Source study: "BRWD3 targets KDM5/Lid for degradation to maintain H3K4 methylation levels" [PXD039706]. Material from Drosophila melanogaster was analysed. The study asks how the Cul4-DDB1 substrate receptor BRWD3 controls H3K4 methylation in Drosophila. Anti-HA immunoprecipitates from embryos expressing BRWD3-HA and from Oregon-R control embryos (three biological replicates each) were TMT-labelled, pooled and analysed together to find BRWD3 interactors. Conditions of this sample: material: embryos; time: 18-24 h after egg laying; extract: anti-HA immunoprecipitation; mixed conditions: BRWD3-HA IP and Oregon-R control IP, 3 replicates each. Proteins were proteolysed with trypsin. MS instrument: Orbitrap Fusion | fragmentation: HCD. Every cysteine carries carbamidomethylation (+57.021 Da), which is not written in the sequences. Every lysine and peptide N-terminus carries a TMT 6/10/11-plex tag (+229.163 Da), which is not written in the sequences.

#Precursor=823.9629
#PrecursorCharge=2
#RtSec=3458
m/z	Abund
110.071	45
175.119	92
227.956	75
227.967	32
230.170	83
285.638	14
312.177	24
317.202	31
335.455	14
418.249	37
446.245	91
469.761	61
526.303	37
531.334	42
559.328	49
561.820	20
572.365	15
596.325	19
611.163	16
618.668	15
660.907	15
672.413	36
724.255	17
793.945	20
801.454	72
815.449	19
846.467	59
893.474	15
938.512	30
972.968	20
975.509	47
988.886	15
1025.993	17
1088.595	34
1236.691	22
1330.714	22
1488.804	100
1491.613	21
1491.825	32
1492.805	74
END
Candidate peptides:
1. SEIIEHLANVHR (very strong, 99%)
Modified residues: only the fixed ones
Chemical formula: C69[13C]4H120N21[15N]O21
Calculated mass: 1645.9103 Da
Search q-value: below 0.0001
Protein: non-specific serine/threonine protein kinase (sti, M9PI41)
Location: 972-983
Order not shown by the fragments: N9-V10
Peaks accounted for: 175.119 y1, 312.177 y2, 596.325 y5, 846.467 y7, 975.509 y8, 1088.595 y9, 1330.714 y11, 317.202 b1, 446.245 b2, 559.328 b3, 672.413 b4, 801.454 b5, 938.512 b6, 469.761 b6^2, 526.303 b7^2, 561.820 b8^2, 418.249 a2, 531.334 a3, 815.449 precursor-NH3^2, 110.071 immonium H, 230.170 whole tag